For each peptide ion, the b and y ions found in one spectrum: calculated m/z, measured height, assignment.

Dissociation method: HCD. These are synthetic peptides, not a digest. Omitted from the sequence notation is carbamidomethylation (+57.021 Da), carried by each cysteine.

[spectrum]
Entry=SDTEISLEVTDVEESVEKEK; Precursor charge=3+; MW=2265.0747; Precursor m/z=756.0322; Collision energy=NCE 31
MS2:
peak(147.11, 2715) = y1
peak(203.07, 3704) = b2
peak(276.16, 2715) = y2
peak(304.11, 1975) = b3
peak(404.25, 1482) = y3
peak(433.16, 2469) = b4
peak(533.29, 1729) = y4
peak(596.29, 617) = y10²⁺
peak(632.36, 494) = y5
peak(646.81, 2469) = y11²⁺
peak(696.35, 3704) = y12²⁺
peak(719.39, 2593) = y6
peak(760.87, 3950) = y13²⁺
peak(817.41, 3579) = y14²⁺
peak(848.44, 3086) = y7
peak(860.93, 10000) = y15²⁺
peak(917.47, 6421) = y16²⁺
peak(977.48, 4568) = y8
peak(981.99, 864) = y17²⁺
peak(1032.52, 1852) = y18²⁺
peak(1076.55, 2222) = y9
peak(1191.57, 2964) = y10
peak(1292.62, 5928) = y11
peak(1391.69, 2346) = y12
peak(1520.73, 1605) = y13

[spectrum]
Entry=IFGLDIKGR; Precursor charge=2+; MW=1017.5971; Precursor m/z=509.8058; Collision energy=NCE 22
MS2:
peak(175.12, 100) = y1
peak(232.14, 600) = y2
peak(261.16, 4399) = b2
peak(318.18, 1801) = b3
peak(351.22, 300) = y6²⁺
peak(360.24, 800) = y3
peak(379.73, 6201) = y7²⁺
peak(431.27, 700) = b4
peak(453.26, 8799) = y8²⁺
peak(473.32, 1500) = y4
peak(546.29, 1000) = b5
peak(588.35, 3501) = y5
peak(659.38, 300) = b6
peak(701.43, 800) = y6
peak(758.45, 10000) = y7
peak(905.52, 1500) = y8

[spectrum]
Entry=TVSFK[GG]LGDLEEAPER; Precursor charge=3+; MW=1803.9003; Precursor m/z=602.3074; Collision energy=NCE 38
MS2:
peak(175.12, 2600) = y1
peak(201.12, 4600) = b2
peak(288.16, 300) = b3
peak(401.21, 4099) = y3
peak(472.25, 4900) = y4
peak(601.29, 5498) = y5
peak(730.34, 3899) = y6
peak(843.42, 3401) = y7
peak(958.45, 1200) = y8
peak(1015.47, 10000) = y9
peak(1128.55, 7202) = y10
peak(1370.69, 800) = y11

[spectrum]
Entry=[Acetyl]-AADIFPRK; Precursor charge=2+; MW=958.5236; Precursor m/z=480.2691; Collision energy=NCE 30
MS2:
peak(147.11, 200) = y1
peak(185.09, 2000) = b2
peak(274.17, 200) = y4²⁺
peak(300.12, 4900) = b3
peak(303.21, 300) = y2
peak(330.71, 1801) = y5²⁺
peak(388.23, 2800) = y6²⁺
peak(400.27, 5298) = y3
peak(413.20, 1801) = b4
peak(423.75, 5898) = y7²⁺
peak(547.34, 10000) = y4
peak(560.27, 100) = b5
peak(660.42, 4500) = y5
peak(775.45, 4099) = y6
peak(813.43, 200) = b7
peak(846.48, 1899) = y7

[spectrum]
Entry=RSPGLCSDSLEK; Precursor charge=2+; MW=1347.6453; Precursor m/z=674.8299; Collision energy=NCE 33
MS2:
peak(147.11, 9302) = y1
peak(244.14, 3000) = b2
peak(276.16, 6299) = y2
peak(336.17, 800) = b6²⁺
peak(379.68, 300) = b7²⁺
peak(389.24, 1500) = y3
peak(398.21, 600) = b4
peak(437.20, 800) = b8²⁺
peak(476.27, 6201) = y4
peak(480.71, 2800) = b9²⁺
peak(511.30, 3401) = b5
peak(537.26, 400) = b10²⁺
peak(553.26, 800) = y10²⁺
peak(591.30, 600) = y5
peak(596.78, 200) = y11²⁺
peak(601.78, 300) = b11²⁺
peak(671.33, 2400) = b6
peak(678.33, 800) = y6
peak(758.36, 1000) = b7
peak(838.36, 900) = y7
peak(873.39, 10000) = b8
peak(951.45, 200) = y8
peak(960.42, 7402) = b9
peak(1008.47, 200) = y9
peak(1073.50, 6499) = b10
peak(1105.52, 1300) = y10
peak(1192.55, 700) = y11
peak(1202.55, 7500) = b11

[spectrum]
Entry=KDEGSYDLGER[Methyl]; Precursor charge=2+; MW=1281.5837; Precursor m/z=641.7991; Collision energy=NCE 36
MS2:
peak(189.13, 3601) = y1
peak(244.13, 1700) = b2
peak(318.18, 300) = y2
peak(373.17, 800) = b3
peak(375.20, 1600) = y3
peak(430.19, 200) = b4
peak(488.28, 8398) = y4
peak(603.31, 2100) = y5
peak(680.29, 200) = b6
peak(766.37, 2400) = y6
peak(795.32, 700) = b7
peak(853.41, 2200) = y7
peak(910.43, 6499) = y8
peak(965.42, 200) = b9
peak(1039.47, 6299) = y9
peak(1154.50, 10000) = y10

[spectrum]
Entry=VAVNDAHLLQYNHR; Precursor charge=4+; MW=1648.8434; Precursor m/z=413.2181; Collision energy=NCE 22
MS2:
peak(171.11, 2800) = b2
peak(175.12, 200) = y1
peak(295.15, 200) = y4²⁺
peak(312.18, 200) = y2
peak(360.86, 200) = y8³⁺
peak(384.54, 800) = y9³⁺
peak(415.72, 200) = y6²⁺
peak(426.22, 400) = y3
peak(460.90, 1400) = y11³⁺
peak(472.26, 300) = y7²⁺
peak(493.92, 6099) = y12³⁺
peak(499.25, 100) = b5
peak(517.60, 3401) = y13³⁺
peak(540.79, 800) = y8²⁺
peak(576.31, 900) = y9²⁺
peak(589.28, 700) = y4
peak(633.82, 2100) = y10²⁺
peak(690.84, 10000) = y11²⁺
peak(717.34, 400) = y5
peak(740.38, 400) = y12²⁺
peak(830.43, 300) = y6
peak(943.51, 200) = y7

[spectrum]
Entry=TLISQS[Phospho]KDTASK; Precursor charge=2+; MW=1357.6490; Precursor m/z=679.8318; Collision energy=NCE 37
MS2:
peak(147.11, 1801) = y1
peak(215.14, 10000) = b2
peak(234.14, 2800) = y2
peak(305.18, 900) = y3
peak(328.22, 800) = b3
peak(406.23, 1899) = y4
peak(516.22, 900) = y9²⁺
peak(521.26, 1400) = y5
peak(572.77, 700) = y10²⁺
peak(649.35, 1200) = y6
peak(816.35, 400) = y7
peak(1031.44, 1100) = y9